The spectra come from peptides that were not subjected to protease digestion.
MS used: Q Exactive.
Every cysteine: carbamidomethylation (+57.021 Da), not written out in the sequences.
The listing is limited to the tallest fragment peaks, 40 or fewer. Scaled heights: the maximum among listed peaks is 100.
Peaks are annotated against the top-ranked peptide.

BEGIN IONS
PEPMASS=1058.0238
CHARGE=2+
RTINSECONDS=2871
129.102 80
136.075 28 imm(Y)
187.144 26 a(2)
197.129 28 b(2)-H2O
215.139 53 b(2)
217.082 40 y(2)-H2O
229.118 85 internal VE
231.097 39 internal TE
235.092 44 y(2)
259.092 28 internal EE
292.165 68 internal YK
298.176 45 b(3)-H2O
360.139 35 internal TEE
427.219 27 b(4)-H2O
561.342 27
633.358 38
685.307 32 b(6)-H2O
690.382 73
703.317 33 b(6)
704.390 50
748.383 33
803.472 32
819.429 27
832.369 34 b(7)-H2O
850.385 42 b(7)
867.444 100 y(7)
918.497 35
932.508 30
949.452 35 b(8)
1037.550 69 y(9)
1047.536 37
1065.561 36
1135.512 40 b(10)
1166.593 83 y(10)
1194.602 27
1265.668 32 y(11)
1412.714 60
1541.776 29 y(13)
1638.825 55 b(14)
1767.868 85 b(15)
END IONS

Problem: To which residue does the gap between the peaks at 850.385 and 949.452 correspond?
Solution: It works out to 99.067, which fits valine (V) (residue mass 99.068).

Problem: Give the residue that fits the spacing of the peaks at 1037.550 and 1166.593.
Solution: Peak-to-peak difference 129.043; matches glutamate (E), residue mass 129.043.

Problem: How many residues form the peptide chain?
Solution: Its length is 18 residues.

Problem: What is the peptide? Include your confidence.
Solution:
1) LTTEEEFVEGIYKVEIDT | near certain

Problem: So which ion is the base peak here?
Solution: m/z 867.444 is y(7): the last 7 residues (YKVEIDT), charge 1+.

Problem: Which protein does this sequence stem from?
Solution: Transthyretin (TTR, P02766), residues 78 to 95.

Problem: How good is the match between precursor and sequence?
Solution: The deviation from the calculated m/z of 1058.0226 is +1.1 ppm.

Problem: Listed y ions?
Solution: y2, y7, y9, y10, y11 and y13.